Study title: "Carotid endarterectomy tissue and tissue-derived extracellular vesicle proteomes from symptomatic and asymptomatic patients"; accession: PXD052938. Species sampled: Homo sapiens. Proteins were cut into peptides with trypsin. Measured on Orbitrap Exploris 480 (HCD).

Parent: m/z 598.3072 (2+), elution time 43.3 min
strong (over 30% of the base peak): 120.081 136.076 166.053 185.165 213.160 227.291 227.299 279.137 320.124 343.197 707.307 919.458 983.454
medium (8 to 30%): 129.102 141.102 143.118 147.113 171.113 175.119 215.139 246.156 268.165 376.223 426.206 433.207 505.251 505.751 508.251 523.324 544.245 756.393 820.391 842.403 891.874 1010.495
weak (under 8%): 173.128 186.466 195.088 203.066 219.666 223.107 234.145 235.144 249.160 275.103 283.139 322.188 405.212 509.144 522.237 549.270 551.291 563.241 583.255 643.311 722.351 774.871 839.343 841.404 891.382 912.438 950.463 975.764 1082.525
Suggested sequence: LVYLYM[+15.9949]YSK
P(correct): 0.99
Alternative assignments: none
PTMs: oxidation on M6 | Molecular formula: C58H86N10O15S | Theoretical neutral mass: 1194.5995 Da | Precursor error: +0.3 ppm | Explained intensity: 29% | Bonds covered: 7 of 8 | Source protein: Anoctamin-1 (ANO1, Q5XXA6) | Location: 815-823
Assigned peaks: y1 (147.113), y2 (234.145), y4 (544.245), y5 (707.307), y6 (820.391), y7 (983.454), y8 (1082.525), b2 (213.160), b3 (376.223), y1-H2O (129.102), y5-CH4SO (643.311), y6-CH4SO (756.393), y7-CH4SO (919.458), a2 (185.165), immonium Y (136.076)